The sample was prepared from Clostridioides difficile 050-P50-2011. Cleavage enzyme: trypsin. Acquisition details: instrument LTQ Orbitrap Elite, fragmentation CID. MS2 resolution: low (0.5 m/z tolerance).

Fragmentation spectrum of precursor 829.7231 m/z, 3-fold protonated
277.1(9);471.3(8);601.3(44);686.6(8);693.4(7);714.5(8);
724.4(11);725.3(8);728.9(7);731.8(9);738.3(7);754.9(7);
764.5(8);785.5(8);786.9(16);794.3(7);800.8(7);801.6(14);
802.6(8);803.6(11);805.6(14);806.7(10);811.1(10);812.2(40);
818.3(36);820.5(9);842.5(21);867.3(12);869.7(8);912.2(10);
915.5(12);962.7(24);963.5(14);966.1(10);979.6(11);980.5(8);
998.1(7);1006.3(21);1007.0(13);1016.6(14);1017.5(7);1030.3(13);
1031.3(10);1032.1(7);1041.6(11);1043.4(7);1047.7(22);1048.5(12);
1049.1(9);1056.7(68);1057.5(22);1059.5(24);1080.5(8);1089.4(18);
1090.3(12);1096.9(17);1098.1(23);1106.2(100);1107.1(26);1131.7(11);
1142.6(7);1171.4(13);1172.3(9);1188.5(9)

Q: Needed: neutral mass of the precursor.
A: Applying (m/z − 1.00728) × 3 yields 2486.147 Da.

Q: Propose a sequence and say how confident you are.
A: LYVTSTSAKEEFDTNDQTFYK, 99%

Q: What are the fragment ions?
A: 1106.2 [y19²⁺], 1056.7 [y18²⁺], 962.7 [y16²⁺], 1006.3 [y17²⁺], 1089.4 [b19²⁺], 786.9 [b14²⁺], 1016.6 [y8], 1171.4 [b20²⁺], 1007.0 [b18-H2O²⁺], 915.5 [y7], 1131.7 [y9], 724.4 [a7], 912.2 [y15²⁺], 277.1 [b2], 1080.5 [b10], 686.6 [y5], 1017.5 [y8+i]

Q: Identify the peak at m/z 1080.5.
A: The peak at m/z 1080.5 is assigned to b10, which represents the first 10 residues (LYVTSTSAKE), charge 1+.

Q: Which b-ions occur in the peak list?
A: b2, b10, b14, b19 and b20.

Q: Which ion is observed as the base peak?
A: For m/z 1106.2, the assignment is y19²⁺: the last 19 residues (VTSTSAKEEFDTNDQTFYK), charge 2+.

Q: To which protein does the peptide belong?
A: Polysaccharide deacetylase (KRQ00_002889, A0A9P4DAL7), residues 141 to 161; number of other genes with the same peptide: 2.